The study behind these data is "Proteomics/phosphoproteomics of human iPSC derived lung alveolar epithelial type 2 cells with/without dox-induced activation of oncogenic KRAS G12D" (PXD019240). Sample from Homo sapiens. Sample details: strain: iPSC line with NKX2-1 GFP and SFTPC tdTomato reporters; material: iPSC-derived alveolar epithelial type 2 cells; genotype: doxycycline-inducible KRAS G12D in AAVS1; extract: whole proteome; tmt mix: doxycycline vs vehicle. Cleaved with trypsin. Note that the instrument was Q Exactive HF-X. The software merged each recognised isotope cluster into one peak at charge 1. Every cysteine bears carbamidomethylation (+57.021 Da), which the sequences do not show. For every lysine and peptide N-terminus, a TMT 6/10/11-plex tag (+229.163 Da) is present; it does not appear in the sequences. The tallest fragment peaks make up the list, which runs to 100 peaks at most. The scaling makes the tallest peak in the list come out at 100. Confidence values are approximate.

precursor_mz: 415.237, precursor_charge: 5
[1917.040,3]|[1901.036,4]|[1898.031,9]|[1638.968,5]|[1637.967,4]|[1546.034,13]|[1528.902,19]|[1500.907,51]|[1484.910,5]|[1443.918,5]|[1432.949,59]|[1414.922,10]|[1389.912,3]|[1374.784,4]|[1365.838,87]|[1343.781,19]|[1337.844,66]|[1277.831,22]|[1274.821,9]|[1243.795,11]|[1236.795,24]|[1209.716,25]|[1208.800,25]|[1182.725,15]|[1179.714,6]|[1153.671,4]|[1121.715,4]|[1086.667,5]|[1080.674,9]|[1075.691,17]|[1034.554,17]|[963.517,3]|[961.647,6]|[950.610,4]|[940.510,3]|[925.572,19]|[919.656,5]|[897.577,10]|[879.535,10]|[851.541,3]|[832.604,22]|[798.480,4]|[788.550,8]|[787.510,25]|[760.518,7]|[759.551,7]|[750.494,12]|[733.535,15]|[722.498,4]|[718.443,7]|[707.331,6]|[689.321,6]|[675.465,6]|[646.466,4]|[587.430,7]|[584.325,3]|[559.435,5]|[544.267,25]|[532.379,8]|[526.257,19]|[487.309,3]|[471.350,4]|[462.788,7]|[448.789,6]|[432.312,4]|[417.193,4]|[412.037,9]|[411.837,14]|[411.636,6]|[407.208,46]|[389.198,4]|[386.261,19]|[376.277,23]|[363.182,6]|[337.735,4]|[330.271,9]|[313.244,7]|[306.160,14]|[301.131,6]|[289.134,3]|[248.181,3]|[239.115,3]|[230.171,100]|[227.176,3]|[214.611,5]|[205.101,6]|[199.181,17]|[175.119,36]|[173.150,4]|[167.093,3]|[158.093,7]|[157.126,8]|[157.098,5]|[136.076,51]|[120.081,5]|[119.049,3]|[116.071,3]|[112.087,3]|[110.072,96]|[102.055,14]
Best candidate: KYEKEYHTMR
Match probability: 99%
Modified residues: only the fixed ones
Chemical formula: C85[13C]12H153N20[15N]3O24S
Backbone bonds with an ion: 9 of 9
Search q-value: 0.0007
Species: Homo sapiens
Measured neutral mass: 2071.149 Da
Order taken from the database: none
Fragment matches:
- intact tag, 230.171
- H immonium, 110.072
- b5, 1365.838
- a5, 1337.844
- a6, 1500.907
- Y immonium, 136.076
- y3, 407.208
- y1, 175.119
- y4, 544.267
- a4, 1208.800
- b4, 1236.795
- b6, 1528.902
- y4-H2O, 526.257
- y2, 306.160
- E immonium, 102.055
- precursor-NH3^5, 411.837
- b2, 750.494
- b3, 879.535
- precursor-NH3^5 13C, 412.037
- b1, 587.430
- y1-NH3, 158.093
- y5, 707.331
- y5-H2O, 689.321
- precursor-H2O^5, 411.636
- a1, 559.435
- a2, 722.498
- y3-H2O, 389.198
- y2-NH3, 289.134
- R-NH3 immonium, 112.087
- a3, 851.541